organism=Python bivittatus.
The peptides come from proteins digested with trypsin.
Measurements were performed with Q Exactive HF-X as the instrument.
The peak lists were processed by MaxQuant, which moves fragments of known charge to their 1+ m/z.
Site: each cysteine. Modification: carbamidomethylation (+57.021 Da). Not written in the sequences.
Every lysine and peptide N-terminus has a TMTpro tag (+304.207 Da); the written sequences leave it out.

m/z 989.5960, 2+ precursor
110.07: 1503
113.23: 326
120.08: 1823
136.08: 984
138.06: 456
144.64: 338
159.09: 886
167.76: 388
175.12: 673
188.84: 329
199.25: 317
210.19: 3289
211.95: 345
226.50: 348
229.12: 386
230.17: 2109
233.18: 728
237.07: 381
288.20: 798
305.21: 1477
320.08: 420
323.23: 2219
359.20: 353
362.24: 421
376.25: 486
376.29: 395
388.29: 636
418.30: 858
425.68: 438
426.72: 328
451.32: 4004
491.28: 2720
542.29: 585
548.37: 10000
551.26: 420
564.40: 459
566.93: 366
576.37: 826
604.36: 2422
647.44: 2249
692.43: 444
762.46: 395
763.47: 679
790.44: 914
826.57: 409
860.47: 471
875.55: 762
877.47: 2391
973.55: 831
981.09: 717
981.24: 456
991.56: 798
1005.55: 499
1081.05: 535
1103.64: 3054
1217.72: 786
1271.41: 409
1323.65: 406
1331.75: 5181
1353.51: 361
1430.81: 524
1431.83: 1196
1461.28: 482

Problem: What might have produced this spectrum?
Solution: GEIWSLLLDVPK - secure

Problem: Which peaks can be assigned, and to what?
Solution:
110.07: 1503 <unassigned>
113.23: 326 <unassigned>
120.08: 1823 <unassigned>
136.08: 984 <unassigned>
138.06: 456 <unassigned>
144.64: 338 <unassigned>
159.09: 886 <imm W>
167.76: 388 <unassigned>
175.12: 673 <unassigned>
188.84: 329 <unassigned>
199.25: 317 <unassigned>
210.19: 3289 <unassigned>
211.95: 345 <unassigned>
226.50: 348 <unassigned>
229.12: 386 <internal-LD>
230.17: 2109 <unassigned>
233.18: 728 <unassigned>
237.07: 381 <unassigned>
288.20: 798 <unassigned>
305.21: 1477 <tag ion>
320.08: 420 <unassigned>
323.23: 2219 <unassigned>
359.20: 353 <unassigned>
362.24: 421 <b1>
376.25: 486 <unassigned>
376.29: 395 <unassigned>
388.29: 636 <unassigned>
418.30: 858 <unassigned>
425.68: 438 <unassigned>
426.72: 328 <unassigned>
451.32: 4004 <y1>
491.28: 2720 <b2>
542.29: 585 <unassigned>
548.37: 10000 <y2>
551.26: 420 <unassigned>
564.40: 459 <unassigned>
566.93: 366 <unassigned>
576.37: 826 <a3>
604.36: 2422 <b3>
647.44: 2249 <y3>
692.43: 444 <unassigned>
762.46: 395 <y4>
763.47: 679 <unassigned>
790.44: 914 <b4>
826.57: 409 <unassigned>
860.47: 471 <unassigned>
875.55: 762 <y5>
877.47: 2391 <b5>
973.55: 831 <unassigned>
981.09: 717 <unassigned>
981.24: 456 <unassigned>
991.56: 798 <unassigned>
1005.55: 499 <unassigned>
1081.05: 535 <unassigned>
1103.64: 3054 <b7>
1217.72: 786 <unassigned>
1271.41: 409 <unassigned>
1323.65: 406 <unassigned>
1331.75: 5181 <b9>
1353.51: 361 <unassigned>
1430.81: 524 <b10>
1431.83: 1196 <unassigned>
1461.28: 482 <unassigned>

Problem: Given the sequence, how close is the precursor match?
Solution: The mass error is -1.1 ppm, as the calculated m/z is 989.5971.

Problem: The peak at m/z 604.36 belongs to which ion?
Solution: The signal at m/z 604.36 corresponds to b3, namely the first 3 residues (GEI), charge 1+.

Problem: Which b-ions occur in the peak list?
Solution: b1, b2, b3, b4, b5, b7, b9 and b10.